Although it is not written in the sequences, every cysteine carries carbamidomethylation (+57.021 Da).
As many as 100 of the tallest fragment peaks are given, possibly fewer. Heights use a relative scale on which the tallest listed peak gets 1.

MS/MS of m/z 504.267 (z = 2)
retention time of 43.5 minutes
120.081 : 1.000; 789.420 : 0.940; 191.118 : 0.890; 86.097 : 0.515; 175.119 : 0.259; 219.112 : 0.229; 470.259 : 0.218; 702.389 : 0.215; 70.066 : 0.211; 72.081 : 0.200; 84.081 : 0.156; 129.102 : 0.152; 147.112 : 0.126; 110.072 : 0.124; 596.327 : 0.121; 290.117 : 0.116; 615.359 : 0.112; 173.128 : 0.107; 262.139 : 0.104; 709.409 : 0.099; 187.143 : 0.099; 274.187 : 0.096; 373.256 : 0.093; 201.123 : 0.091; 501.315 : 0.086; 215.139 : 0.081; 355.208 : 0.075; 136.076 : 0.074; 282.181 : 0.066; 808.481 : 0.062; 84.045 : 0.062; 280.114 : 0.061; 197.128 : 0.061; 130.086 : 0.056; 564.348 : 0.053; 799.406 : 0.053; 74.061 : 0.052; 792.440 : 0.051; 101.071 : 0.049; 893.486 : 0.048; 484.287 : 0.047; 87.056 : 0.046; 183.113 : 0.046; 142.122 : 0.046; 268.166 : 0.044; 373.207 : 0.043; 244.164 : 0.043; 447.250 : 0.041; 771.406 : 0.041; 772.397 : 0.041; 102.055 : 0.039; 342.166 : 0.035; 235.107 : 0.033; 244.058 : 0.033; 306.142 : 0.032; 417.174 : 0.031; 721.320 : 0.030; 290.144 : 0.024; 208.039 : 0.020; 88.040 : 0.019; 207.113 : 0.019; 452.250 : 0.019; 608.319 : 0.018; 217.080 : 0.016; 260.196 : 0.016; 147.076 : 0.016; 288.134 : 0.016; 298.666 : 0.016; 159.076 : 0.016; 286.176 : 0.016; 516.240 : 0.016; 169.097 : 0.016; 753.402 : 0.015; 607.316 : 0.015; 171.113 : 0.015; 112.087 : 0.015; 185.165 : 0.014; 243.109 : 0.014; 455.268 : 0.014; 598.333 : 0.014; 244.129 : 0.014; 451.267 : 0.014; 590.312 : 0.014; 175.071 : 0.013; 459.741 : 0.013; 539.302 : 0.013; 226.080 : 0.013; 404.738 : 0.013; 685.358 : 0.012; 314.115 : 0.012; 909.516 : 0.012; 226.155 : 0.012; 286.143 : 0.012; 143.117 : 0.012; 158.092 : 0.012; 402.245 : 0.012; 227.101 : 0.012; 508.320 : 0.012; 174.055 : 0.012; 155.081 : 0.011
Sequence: AFSSNQVVR, firm
Modifications: none | Molecular formula: C43H70N14O14 | Bonds covered: 7 of 8 | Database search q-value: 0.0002 | Species: Mus musculus | Residues whose order the peaks leave open: A1-F2
Peak labels:
72.081,imm. V
84.045,imm. Q-NH3
87.056,imm. N
101.071,imm. Q
112.087,imm. R-NH3
120.081,imm. F
147.076,internal SS-CO
158.092,y(1)-NH3
175.071,internal SS
175.119,y(1)
191.118,a(2)
207.113,internal FS-CO
219.112,b(2)
235.107,internal FS
243.109,internal NQ
274.187,y(2)
288.134,b(3)-H2O
306.142,b(3)
373.256,y(3)
417.174,internal SSNQ
459.741,y(8)-H2O++
484.287,y(4)-NH3
501.315,y(4)
598.333,y(5)-NH3
615.359,y(5)
685.358,y(6)-NH3
702.389,y(6)
771.406,y(7)-H2O
772.397,y(7)-NH3
789.420,y(7)
Further peaks fit a co-eluting peptide: VTVLGHVQR/2 at m/z 504.80, with b(2) 201.123, y(3) 402.245, y(4) 539.302, y(5) 596.327, y(6) 709.409, y(7) 808.481

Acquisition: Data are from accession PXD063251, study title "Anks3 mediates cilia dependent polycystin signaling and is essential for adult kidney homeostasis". The biological source of the sample is Mus musculus. Digestion of the proteins employed trypsin. The instrument used was Q Exactive Plus.